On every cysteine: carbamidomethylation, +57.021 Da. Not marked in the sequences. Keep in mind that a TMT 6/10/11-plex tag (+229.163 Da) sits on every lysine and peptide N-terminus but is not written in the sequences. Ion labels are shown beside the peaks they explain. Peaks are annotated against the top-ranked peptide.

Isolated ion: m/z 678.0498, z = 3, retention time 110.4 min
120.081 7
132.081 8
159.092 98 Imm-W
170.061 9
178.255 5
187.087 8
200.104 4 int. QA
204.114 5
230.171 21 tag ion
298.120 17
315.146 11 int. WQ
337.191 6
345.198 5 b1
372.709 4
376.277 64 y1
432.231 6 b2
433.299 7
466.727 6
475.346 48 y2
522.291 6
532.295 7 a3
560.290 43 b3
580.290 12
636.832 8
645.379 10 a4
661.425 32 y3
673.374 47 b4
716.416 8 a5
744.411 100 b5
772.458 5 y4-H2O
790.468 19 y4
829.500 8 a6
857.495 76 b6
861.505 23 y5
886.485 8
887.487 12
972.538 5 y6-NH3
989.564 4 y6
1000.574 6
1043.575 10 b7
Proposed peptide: DSQLALWQAEWVK
Estimated probability: 99%
Modifications: only the fixed ones; Theoretical neutral mass: 2031.1195 Da; Precursor error: +4.0 ppm; Matched intensity: 83%; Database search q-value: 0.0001; Protein: Porphobilinogen deaminase (hemC, B8G2M2); Taxon: Desulfitobacterium hafniense; Observed mass: 2031.128 Da; Stretches of unproven order: none

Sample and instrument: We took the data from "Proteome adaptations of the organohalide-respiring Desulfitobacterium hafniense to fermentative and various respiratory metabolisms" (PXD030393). The analysed material came from Desulfitobacterium hafniense DCB-2. Experimental condition: strain: DCB-2; material: cells; extract: OFF-Gel peptide fraction; fraction: 01. Digestion was done with trypsin. The peptide ions were fragmented by HCD; the mass spectrometer was Orbitrap Fusion Lumos.